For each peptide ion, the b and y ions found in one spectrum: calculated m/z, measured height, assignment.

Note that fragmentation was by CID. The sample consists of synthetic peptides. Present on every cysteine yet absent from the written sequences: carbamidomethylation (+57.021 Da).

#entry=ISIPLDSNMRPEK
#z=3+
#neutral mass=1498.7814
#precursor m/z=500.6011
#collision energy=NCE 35
Ion m/z|Relative|assignment
593.80|100|y10++
693.86|32|y12++
650.34|30|y11++
201.12|5|b2
431.22|2|y7++
314.21|2|b3
545.27|2|y9++
488.73|1|y8++
411.26|1|b4
774.39|1|y6
529.31|1|y4
639.37|1|b6
677.35|1|b12++
373.21|1|y3
861.42|1|y7
187.11|1|y3++
660.35|1|y5
564.30|1|b10++
147.11|1|y1
524.34|1|b5
276.16|1|y2
976.45|1|y8
726.40|1|b7
265.16|1|y4++
840.45|1|b8
1089.54|1|y9
971.49|1|b9
END

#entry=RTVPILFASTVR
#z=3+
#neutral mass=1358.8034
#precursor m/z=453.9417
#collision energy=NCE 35
Ion m/z|Relative|assignment
340.69|100|y6++
340.73|100|b6++
414.26|88|b7++
680.37|80|y6
680.45|80|b6
462.27|61|y4
567.36|37|b5
533.30|34|y5
397.23|18|y7++
493.30|18|b9++
375.24|14|y3
274.19|9|y2
827.51|7|b7
543.82|5|b10++
227.64|4|b4++
357.22|4|b3
793.46|3|y7
284.18|3|b5++
593.35|3|b11++
267.16|2|y5++
175.12|1|y1
258.16|1|b2
449.78|1|b8++
551.83|1|y10++
502.30|1|y9++
906.54|1|y8
898.55|1|b8
602.36|1|y11++
1102.66|1|y10
188.12|1|y3++
END

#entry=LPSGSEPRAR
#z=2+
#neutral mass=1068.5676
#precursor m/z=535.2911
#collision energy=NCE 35
Ion m/z|Relative|assignment
478.75|100|y9++
499.31|70|y4
430.22|30|y8++
571.27|22|b6
859.44|14|y8
386.71|11|y7++
412.72|8|b8++
824.43|8|b8
895.46|7|b9
772.41|7|y7
175.12|5|y1
211.14|5|b2
246.16|3|y2
628.35|3|y5
715.38|3|y6
956.49|2|y9
298.18|2|b3
355.20|2|b4
448.24|2|b9++
442.23|2|b5
358.20|1|y6++
314.68|1|y5++
402.26|1|y3
668.33|1|b7
END